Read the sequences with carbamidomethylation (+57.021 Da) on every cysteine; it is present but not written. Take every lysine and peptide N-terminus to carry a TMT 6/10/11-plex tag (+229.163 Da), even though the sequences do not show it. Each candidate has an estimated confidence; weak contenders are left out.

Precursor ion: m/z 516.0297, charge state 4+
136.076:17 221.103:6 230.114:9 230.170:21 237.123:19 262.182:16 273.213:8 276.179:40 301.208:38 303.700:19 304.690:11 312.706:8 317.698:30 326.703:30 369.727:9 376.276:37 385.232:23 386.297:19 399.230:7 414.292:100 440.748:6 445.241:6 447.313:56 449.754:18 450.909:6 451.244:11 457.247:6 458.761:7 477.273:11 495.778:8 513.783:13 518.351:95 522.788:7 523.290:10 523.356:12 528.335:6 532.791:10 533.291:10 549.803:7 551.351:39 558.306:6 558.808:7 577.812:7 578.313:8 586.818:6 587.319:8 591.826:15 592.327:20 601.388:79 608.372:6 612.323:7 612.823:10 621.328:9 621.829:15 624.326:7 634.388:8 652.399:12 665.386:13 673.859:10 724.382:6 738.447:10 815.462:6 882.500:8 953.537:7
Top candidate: AIHTYTQAGSHM[Oxidation]AAK - high, 99%
Molecular formula: C84[13C]8H147N23[15N]2O26S
Theoretical neutral mass: 2060.0879 Da
Intensity explained: 74%
From protein: Catalase (Cat, P24270)
Position in protein: 508-522
Observed mass: 2060.090 Da
Stretches of unproven order: S10-H11
Assigned peaks: 414.292: b2; 518.351: y3; 601.388: y4-CH4SO; 447.313: y2; 276.179: b3^2+; 551.351: b3; 301.208: b1; 376.276: y1; 326.703: b4^2+; 317.698: b4-H2O^2+; 230.170: tag ion; 386.297: a2; 449.754: b6-H2O^2+; 136.076: Imm-Y; 513.783: b7-H2O^2+; 665.386: y4; 652.399: b4; 523.356: a3; 738.447: y5-CH4SO; 523.290: b7^2+ M+1; 621.328: b10-H2O^2+; 230.114: internal TQ; 587.319: b9^2+ M+1; 273.213: a1; 882.500: y7-CH4SO; 578.313: b9-H2O^2+ M+1; 634.388: b4-H2O; 522.788: b7^2+; 399.230: b5-H2O^2+; 577.812: b9-H2O^2+; 558.808: b8^2+ M+1; 953.537: y8-CH4SO; 458.761: b6^2+; 815.462: b5; 586.818: b9^2+; 445.241: y6^2+; 558.306: b8^2+

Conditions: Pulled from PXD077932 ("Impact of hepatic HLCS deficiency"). The sample is from Mus musculus. Peptides were produced with trypsin as the protease. Fragmentation: HCD; instrument: Orbitrap Fusion Lumos.